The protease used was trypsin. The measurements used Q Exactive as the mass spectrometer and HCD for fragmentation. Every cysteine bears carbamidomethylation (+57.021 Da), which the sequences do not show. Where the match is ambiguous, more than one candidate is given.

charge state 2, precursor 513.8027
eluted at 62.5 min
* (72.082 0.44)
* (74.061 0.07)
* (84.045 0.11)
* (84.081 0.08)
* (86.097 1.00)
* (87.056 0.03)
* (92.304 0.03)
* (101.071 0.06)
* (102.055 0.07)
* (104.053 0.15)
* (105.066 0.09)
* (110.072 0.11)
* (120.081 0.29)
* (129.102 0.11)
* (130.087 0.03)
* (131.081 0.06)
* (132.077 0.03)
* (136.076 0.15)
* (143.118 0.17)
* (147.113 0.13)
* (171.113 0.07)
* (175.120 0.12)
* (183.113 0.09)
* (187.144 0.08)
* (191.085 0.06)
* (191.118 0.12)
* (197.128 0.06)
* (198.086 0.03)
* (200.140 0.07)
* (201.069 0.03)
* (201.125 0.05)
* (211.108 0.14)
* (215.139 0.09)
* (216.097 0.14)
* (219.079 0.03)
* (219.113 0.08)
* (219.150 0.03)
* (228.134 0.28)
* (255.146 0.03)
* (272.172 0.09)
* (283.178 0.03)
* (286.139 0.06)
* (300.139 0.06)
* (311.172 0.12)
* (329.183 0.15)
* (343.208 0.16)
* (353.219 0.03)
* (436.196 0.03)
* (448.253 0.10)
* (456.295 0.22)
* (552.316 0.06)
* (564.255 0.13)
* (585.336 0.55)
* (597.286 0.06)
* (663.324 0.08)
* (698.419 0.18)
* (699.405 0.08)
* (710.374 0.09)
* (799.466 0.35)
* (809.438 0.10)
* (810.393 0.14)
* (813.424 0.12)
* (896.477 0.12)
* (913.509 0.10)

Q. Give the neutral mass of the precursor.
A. First m/z − 1.00728, then × 2: 1025.591 Da.

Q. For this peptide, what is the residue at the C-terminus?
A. R = arginine.

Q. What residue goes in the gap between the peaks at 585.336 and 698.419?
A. Measured gap 113.083 versus residue mass 113.084: a match to leucine or isoleucine (L/I).

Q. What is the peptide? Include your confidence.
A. INTIEIAPR - 0.99

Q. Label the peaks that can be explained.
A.
* 86.097 = immonium L/I
* 585.336 = y5
* 799.466 = y7
* 228.134 = b2
* 456.295 = y4
* 698.419 = y6
* 343.208 = y3
* 329.183 = b3
* 216.097 = internal NT
* 211.108 = b2-NH3
* 175.120 = y1
* 311.172 = b3-H2O
* 896.477 = y8-NH3
* 84.045 = immonium E-H2O
* 913.509 = y8
* 448.253 = y8-H2O^2
* 272.172 = y2
* 215.139 = internal TI
* 187.144 = internal TI-CO
* 74.061 = immonium T
* 102.055 = immonium E
* 200.140 = a2
* 197.128 = internal TI-H2O
* 255.146 = y2-NH3
* 87.056 = immonium N
* 198.086 = internal NT-H2O

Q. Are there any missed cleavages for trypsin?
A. There are none.

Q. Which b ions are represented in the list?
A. b2 and b3.

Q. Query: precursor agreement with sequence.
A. The computed m/z is 513.8007; the error is therefore +3.8 ppm.

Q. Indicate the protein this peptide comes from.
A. Large ribosomal subunit protein bL21m (Mrpl21, Q9D1N9), residues 199 to 207.